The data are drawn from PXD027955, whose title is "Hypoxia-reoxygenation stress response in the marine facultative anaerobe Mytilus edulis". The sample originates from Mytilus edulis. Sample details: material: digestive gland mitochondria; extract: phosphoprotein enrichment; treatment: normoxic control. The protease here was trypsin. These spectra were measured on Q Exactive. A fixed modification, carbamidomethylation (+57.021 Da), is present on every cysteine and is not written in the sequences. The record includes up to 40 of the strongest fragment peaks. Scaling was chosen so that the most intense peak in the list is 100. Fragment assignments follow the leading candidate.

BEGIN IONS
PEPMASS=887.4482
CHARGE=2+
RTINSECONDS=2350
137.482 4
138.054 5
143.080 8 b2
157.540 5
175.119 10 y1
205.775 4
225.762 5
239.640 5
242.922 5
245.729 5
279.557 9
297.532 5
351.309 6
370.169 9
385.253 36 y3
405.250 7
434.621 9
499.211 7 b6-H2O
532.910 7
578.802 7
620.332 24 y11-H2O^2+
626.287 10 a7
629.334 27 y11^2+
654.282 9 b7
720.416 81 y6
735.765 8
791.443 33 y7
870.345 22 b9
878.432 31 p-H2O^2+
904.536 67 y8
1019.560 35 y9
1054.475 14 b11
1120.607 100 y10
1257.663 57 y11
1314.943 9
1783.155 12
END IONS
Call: AASDTAHTDLAPTHPIR, probability 0.99
Chemical formula: C75H120N24O26 | Monoisotopic mass: 1772.8806 Da | Mass error: +0.7 ppm | Intensity explained: 82% | Bond coverage: 9 of 16 | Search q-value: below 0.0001 | Order not fixed by the main ion series: S3-A6, P12-H14, P15-I16